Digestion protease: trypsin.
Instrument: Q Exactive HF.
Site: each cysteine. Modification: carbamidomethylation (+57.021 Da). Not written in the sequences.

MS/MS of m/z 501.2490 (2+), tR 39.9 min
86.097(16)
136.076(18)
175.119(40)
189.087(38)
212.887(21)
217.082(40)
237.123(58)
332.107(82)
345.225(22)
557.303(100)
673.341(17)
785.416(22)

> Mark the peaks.
175.12 y1 +R | 345.23 y3 +AV | 557.30 y5 +PD | 785.42 y7 +DL | 217.08 b2 +SE | 332.11 b3 +D | 189.09 a2 | 86.10 L/I immonium

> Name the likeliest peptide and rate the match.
{"SEDLPDAVR": "99%"}

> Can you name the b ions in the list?
b2 and b3.

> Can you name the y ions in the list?
y1, y3, y5 and y7.